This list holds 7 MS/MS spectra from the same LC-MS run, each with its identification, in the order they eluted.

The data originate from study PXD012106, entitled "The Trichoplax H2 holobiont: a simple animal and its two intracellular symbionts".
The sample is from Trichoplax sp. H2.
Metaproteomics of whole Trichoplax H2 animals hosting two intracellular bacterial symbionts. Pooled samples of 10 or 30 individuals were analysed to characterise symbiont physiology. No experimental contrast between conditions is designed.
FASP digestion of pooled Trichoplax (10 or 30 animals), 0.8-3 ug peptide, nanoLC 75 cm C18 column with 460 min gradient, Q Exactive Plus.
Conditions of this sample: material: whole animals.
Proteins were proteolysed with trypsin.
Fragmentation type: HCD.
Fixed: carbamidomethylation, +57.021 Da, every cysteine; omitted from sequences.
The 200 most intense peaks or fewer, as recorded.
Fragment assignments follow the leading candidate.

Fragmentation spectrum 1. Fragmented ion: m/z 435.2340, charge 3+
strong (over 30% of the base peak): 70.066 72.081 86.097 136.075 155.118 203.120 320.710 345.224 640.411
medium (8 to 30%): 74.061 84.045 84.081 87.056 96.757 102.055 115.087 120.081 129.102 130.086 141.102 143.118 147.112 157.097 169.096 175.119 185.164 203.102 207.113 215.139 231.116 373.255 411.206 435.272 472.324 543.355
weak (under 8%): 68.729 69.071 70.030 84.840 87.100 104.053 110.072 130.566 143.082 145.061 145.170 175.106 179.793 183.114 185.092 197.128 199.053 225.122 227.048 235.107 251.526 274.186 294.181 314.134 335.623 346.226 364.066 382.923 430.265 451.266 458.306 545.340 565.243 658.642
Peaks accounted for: 175.119 (y1+ +R), 274.186 (y2+ +V), 345.224 (y3+ +A), 458.306 (y4+ +I), 545.340 (y5+ +S), 203.102 (b2+ +TT), 185.092 (b2-H2O+), 314.134 (b3-H2O+), 74.061 (a1+), 175.106 (a2+), 72.081 (Imm-V), 84.045 (Imm-E-H2O), 86.097 (Imm-L/I), 87.056 (Imm-N), 102.055 (Imm-E), 87.100 (Imm-L/I M+1), 346.226 (y3+ M+1)
Interpretation: TTEIEANSIAVR (prob. 99%)
Modified residues: none

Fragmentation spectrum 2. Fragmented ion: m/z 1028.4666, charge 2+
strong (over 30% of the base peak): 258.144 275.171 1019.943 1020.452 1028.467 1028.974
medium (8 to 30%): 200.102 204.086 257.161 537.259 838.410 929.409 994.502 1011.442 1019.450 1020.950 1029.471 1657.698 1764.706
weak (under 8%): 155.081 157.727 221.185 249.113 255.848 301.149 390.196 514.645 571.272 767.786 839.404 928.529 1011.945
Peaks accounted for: 275.171 (y2+ +QK), 390.196 (y3+ +D), 537.259 (y4+ +F), 838.410 (y7+ +PGF), 994.502 (y8+ +R), 200.102 (b2+ +QA), 301.149 (b3+ +T), 257.161 (y2-H2O+), 258.144 (y2-NH3+), 1764.706 (b16-NH3+), 1019.450 (precursor-H2O++), 1019.943 (precursor-NH3++), 155.081 (int. PG), 1020.452 (precursor-NH3++ M+1), 1020.950 (precursor-NH3++ M+2)
Interpretation: QATVGDCNTDRPGFFDQK (prob. 90%)
Modified residues: only the fixed ones

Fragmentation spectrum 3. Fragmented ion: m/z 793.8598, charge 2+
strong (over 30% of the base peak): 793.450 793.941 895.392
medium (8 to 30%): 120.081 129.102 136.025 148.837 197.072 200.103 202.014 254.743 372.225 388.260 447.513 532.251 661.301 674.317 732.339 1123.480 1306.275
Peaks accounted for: 372.225 (y4+), 532.251 (y5+ +C), 661.301 (y6+ +E), 732.339 (y7+ +A), 895.392 (y8+ +Y), 129.102 (y1-H2O+), 674.317 (b7-H2O+), 120.081 (Imm-F)
Interpretation: GGTFTDIYAECPAGK (prob. 90%)
Modified residues: only the fixed ones

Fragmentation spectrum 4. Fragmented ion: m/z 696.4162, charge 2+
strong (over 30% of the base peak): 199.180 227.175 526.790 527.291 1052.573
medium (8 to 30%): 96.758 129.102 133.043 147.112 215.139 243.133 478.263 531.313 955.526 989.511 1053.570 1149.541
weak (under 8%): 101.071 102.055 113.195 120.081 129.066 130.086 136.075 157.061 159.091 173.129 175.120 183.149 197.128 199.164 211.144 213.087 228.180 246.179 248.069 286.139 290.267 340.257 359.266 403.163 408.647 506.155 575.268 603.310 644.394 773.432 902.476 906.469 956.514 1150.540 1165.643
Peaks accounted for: 147.112 (y1+ +K), 246.179 (y2+ +V), 955.526 (y9+), 478.263 (y9++), 1052.573 (y10+ +P), 526.790 (y10++), 1165.643 (y11+ +I), 227.175 (b2+ +II), 340.257 (b3+ +I), 129.102 (y1-H2O+), 130.086 (y1-NH3+), 199.180 (a2+), 183.149 (int. IP-CO), 197.128 (int. PV), 211.144 (int. IP), 101.071 (Imm-Q), 228.180 (b2+ M+1), 527.291 (y10++ M+1), 1053.570 (y10+ M+1)
Interpretation: IIIPPNSVQSPVK (prob. 90%)
Modified residues: none

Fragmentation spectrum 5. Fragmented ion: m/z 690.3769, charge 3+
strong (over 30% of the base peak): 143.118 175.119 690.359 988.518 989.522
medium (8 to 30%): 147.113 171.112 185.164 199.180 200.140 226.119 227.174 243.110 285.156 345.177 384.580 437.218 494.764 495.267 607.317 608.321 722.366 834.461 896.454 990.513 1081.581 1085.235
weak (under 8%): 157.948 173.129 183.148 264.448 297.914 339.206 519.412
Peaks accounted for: 175.119 (y1+ +R), 437.218 (y3+ +FD), 607.317 (y5+ +GL), 834.461 (y7+ +LN), 988.518 (y9+ +PG), 494.764 (y9++), 171.112 (b2+ +GI), 285.156 (b3+ +N), 1081.581 (b10+), 143.118 (a2+), 243.110 (int. NQ), 495.267 (y9++ M+1), 608.321 (y5+ M+1), 989.522 (y9+ M+1)
Interpretation: GINQQALDKLPGLNGLFDR (prob. 90%)
Modified residues: none

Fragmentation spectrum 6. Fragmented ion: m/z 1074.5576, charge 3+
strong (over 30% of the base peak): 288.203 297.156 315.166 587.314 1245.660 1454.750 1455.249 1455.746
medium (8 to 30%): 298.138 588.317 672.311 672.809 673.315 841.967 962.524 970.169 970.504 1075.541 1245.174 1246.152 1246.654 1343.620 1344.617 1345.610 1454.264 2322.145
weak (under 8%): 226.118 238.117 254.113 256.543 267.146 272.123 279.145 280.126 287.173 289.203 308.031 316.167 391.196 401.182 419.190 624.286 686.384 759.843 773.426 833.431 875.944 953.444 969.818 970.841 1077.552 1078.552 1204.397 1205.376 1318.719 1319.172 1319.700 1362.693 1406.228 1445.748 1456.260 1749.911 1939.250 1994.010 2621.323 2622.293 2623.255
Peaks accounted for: 288.203 (y2+ +LR), 587.314 (y5+ +PSD), 686.384 (y6+ +V), 962.524 (y8+ +YI), 1077.552 (y9+ +D), 1318.719 (y11+ +LK), 1749.911 (y15+), 1245.174 (y22++), 1454.264 (y26++), 315.166 (b3+ +NSI), 1445.748 (y26-NH3++), 297.156 (b3-H2O+), 298.138 (b3-NH3+), 1454.750 (b14-H2O+), 287.173 (a3+), 254.113 (int. PSS-H2O), 272.123 (int. PSS), 419.190 (int. PSSF), 289.203 (y2+ M+1), 316.167 (b3+ M+1), 588.317 (y5+ M+1), 1078.552 (y9+ M+1), 1455.746 (b14-H2O+ M+1)
Interpretation: NSIPSSFPTSVLELSSQELKDYIVPSDLR (prob. 90%)
Modified residues: none

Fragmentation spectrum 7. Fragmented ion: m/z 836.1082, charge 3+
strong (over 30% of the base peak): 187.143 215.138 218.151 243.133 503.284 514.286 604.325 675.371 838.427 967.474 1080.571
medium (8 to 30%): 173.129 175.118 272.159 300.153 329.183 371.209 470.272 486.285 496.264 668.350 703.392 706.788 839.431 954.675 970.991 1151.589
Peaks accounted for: 218.151 (y2+ +AK), 503.284 (y5+ +GVE), 604.325 (y6+ +T), 675.371 (y7+ +A), 838.427 (y8+ +Y), 967.474 (y9+ +E), 1080.571 (y10+ +L), 1151.589 (y11+ +A), 215.138 (b2+ +TL), 514.286 (b5+ +EGL), 329.183 (y3-H2O+), 187.143 (a2+), 243.133 (int. LE), 272.159 (int. SAL), 300.153 (int. LEG), 839.431 (y8+ M+1)
Interpretation: TLEGLSLGPGPFVSALEYATGVEAK (prob. 90%)
Modified residues: none